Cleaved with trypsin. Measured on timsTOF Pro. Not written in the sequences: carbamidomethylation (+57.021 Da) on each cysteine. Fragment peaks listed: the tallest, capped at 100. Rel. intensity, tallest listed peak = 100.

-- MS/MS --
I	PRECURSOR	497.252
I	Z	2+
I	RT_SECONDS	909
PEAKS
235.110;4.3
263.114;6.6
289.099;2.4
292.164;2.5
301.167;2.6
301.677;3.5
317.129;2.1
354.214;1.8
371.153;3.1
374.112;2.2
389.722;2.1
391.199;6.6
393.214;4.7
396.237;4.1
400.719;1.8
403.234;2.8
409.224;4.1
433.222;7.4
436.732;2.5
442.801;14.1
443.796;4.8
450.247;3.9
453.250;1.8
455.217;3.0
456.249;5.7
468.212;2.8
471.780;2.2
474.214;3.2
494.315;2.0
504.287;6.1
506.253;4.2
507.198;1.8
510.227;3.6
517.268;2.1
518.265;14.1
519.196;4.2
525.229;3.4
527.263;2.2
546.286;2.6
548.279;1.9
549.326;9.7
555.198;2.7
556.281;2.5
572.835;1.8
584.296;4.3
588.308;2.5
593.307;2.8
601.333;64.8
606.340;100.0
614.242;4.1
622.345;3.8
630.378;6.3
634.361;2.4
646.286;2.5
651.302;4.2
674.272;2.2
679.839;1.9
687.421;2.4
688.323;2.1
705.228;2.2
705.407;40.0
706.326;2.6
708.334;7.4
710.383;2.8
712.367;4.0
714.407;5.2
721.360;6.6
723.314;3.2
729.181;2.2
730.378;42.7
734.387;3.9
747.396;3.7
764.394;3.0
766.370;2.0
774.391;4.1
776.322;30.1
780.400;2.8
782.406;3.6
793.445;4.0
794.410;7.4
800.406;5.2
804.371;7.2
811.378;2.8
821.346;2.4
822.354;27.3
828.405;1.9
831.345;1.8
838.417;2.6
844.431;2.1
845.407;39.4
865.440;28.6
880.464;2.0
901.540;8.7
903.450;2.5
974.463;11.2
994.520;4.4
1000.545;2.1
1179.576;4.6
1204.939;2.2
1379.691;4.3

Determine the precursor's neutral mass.
992.489 Da, obtained as 2 × (m/z − 1.00728).

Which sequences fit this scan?
GACVGVFQR - 0.85 / none of these - 0.15

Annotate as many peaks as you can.
450.25 is y3 | 606.34 is y5 | 705.41 is y6 | 865.44 is y7 | 433.22 is y7^2 | 289.10 is b3 | 317.13 is internal CVG | 403.23 is internal VGVF

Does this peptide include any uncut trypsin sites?
No missed cleavages.

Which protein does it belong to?
Tetratricopeptide repeat protein 26 (AM587_10014255, A0A0W8C5N9), residues 508 to 516 (other genes whose proteins hold it: 2).